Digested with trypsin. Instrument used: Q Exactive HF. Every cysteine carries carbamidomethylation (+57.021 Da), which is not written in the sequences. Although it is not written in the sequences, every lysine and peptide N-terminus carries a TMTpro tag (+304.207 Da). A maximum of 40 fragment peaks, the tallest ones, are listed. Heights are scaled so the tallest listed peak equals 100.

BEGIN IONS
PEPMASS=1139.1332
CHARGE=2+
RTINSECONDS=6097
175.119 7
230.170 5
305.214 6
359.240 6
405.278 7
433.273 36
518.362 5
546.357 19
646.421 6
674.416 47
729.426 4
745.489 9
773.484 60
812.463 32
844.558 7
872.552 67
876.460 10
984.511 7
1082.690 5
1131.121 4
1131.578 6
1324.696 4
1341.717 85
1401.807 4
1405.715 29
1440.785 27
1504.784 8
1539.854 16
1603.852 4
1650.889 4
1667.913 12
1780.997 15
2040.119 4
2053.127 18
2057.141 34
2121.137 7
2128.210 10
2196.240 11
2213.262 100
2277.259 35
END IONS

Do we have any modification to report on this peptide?
Reportable modification: yes; oxidation on M11.

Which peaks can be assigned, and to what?
175.119 [y1 +R]; 359.240 [y3 +LA]; 729.426 [y6 +QIE]; 876.460 [y7 +M(+15.99)]; 1405.715 [y12]; 1504.784 [y13 +V]; 1603.852 [y14 +V]; 433.273 [b1 +Q]; 546.357 [b2 +L]; 674.416 [b3 +Q]; 773.484 [b4 +V]; 872.552 [b5 +V]; 1082.690 [b7 +PL]; 1401.807 [b10 +FGD]; 812.463 [y7-CH4SO]; 984.511 [y9-CH4SO]; 1131.578 [y10-CH4SO]; 1341.717 [y12-CH4SO]; 1440.785 [y13-CH4SO]; 1539.854 [y14-CH4SO]; 1667.913 [y15-CH4SO]; 1780.997 [y16-CH4SO]; 405.278 [a1]; 518.362 [a2]; 646.421 [a3]; 745.489 [a4]; 844.558 [a5]; 2277.259 [precursor]; 305.214 [cleaved tag]

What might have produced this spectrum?
QLQVVPLFGDM(+15.99)QIELAR [0.99]

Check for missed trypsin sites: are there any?
None present.

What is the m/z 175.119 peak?
Ion: y1. m/z: 175.119. Corresponds to the last residue (R), charge 1+.

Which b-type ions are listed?
b1, b2, b3, b4, b5, b7 and b10.

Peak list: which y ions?
y1, y3, y6, y7, y12, y13 and y14.